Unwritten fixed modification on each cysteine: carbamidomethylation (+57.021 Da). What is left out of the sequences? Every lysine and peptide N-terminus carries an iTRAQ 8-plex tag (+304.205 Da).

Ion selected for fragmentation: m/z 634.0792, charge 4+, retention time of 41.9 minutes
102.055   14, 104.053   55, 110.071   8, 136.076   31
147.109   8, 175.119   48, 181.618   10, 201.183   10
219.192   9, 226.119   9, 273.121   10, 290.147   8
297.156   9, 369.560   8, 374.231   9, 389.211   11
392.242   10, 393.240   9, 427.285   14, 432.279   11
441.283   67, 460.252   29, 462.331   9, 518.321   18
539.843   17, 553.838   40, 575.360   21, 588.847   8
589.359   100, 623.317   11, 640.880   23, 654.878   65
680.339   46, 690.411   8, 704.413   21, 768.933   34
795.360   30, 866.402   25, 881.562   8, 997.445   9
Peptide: none found
Precursor neutral mass: 2532.288 Da

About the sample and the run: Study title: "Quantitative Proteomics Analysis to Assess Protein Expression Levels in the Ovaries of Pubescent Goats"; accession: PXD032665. Species: Capra hircus. Recorded for this sample: strain: Anhui white goat; material: ovary; itraq mix: prepubertal and pubertal ovaries. The digestion used trypsin. Acquisition instrument: Q Exactive HF.